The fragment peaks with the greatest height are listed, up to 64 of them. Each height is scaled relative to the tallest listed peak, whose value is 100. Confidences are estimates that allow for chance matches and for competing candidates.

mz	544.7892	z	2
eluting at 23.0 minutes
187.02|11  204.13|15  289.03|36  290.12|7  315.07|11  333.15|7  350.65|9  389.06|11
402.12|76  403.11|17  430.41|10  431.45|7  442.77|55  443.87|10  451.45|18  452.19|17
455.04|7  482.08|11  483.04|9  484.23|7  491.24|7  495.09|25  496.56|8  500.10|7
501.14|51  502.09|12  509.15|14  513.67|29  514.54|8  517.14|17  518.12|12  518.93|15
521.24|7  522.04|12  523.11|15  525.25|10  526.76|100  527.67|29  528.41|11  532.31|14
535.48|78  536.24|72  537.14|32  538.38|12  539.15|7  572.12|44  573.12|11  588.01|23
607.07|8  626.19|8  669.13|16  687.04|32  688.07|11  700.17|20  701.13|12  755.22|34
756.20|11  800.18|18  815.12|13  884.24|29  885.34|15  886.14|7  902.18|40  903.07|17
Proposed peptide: VSSDQAVINR
Probability: 99%
Bond coverage: 8 of 9
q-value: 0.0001
Order not fixed by the main ion series: N9-R10
Peak identities:
187.02|11 [b2]  204.13|15 [n/a]  289.03|36 [y2]  290.12|7 [n/a]  315.07|11 [n/a]  333.15|7 [n/a]  350.65|9 [y6²⁺]  389.06|11 [b4]
402.12|76 [y3]  403.11|17 [y3+i]  430.41|10 [n/a]  431.45|7 [n/a]  442.77|55 [n/a]  443.87|10 [n/a]  451.45|18 [n/a]  452.19|17 [n/a]
455.04|7 [n/a]  482.08|11 [n/a]  483.04|9 [n/a]  484.23|7 [n/a]  491.24|7 [n/a]  495.09|25 [y9²⁺]  496.56|8 [n/a]  500.10|7 [b5-NH3]
501.14|51 [y4]  502.09|12 [y4+i]  509.15|14 [n/a]  513.67|29 [n/a]  514.54|8 [n/a]  517.14|17 [b5]  518.12|12 [n/a]  518.93|15 [n/a]
521.24|7 [n/a]  522.04|12 [n/a]  523.11|15 [n/a]  525.25|10 [n/a]  526.76|100 [n/a]  527.67|29 [n/a]  528.41|11 [n/a]  532.31|14 [n/a]
535.48|78 [precursor-H2O²⁺]  536.24|72 [n/a]  537.14|32 [n/a]  538.38|12 [n/a]  539.15|7 [n/a]  572.12|44 [y5]  573.12|11 [y5+i]  588.01|23 [b6]
607.07|8 [n/a]  626.19|8 [n/a]  669.13|16 [b7-H2O]  687.04|32 [b7]  688.07|11 [b7+i]  700.17|20 [y6]  701.13|12 [n/a]  755.22|34 [n/a]
756.20|11 [n/a]  800.18|18 [b8]  815.12|13 [y7]  884.24|29 [y8-H2O]  885.34|15 [y8-H2O+i]  886.14|7 [n/a]  902.18|40 [y8]  903.07|17 [y8+i]

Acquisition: enzyme=trypsin. Precursors were fragmented using CID. Low-resolution MS/MS; allow 0.5 m/z on fragment masses.